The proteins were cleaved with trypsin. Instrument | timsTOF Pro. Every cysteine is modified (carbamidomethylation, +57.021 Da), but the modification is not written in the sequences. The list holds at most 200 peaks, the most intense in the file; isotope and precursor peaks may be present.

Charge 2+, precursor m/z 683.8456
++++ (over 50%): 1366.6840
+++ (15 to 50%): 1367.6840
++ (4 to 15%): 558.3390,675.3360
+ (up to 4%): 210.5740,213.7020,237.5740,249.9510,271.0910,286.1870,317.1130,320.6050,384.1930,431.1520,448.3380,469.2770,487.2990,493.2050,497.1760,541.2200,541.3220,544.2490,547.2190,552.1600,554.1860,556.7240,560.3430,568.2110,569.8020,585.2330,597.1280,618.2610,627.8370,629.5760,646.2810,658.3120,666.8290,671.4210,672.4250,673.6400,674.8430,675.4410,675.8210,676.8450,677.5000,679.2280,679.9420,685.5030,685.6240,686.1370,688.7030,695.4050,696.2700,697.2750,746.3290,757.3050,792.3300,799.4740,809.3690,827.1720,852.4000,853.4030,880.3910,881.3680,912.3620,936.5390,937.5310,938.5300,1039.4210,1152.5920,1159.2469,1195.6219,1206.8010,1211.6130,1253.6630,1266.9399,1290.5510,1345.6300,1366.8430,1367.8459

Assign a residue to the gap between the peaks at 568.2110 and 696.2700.
Peak-to-peak difference 128.0590; matches glutamine (Q), residue mass 128.0586.

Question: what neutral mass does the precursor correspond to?
Take the m/z, subtract 1.00728, multiply what remains by 2, and you get 1365.677 Da.

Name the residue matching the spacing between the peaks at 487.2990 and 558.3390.
Gap: 71.0400 | Match: alanine (A) | Residue mass: 71.0371

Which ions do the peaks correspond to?
487.2990 is y4; 558.3390 is y5 +A; 671.4210 is y6 +I; 799.4740 is y7 +Q; 936.5390 is y8 +H; 569.8020 is y10^2 +SD; 1195.6219 is y11 +G; 431.1520 is b5; 568.2110 is b6 +H; 696.2700 is b7 +Q; 880.3910 is b9 +IA; 286.1870 is y2-NH3; 792.3300 is b8-NH3; 852.4000 is a9; 674.8430 is parent-H2O^2; 675.3360 is parent-NH3^2; 1366.6840 is parent; 672.4250 is y6 isotope; 697.2750 is b7 isotope; 853.4030 is a9 isotope; 1367.6840 is parent isotope

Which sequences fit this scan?
NGGSDHQIAPSKR
Probability: 99%
Competing matches: nothing close

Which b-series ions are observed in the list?
b5, b6, b7 and b9.

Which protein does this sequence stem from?
Putative aminopeptidase FrvX (SAMN05444388_1213, A0A1M5VX48), residues 93 to 105 (other genes whose proteins hold it: 1).

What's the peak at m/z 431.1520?
The peak at m/z 431.1520 comes from b5, that is, the first 5 residues (NGGSD), charge 1+.

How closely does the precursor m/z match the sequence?
Theoretical m/z 683.8447; mass error +1.3 ppm.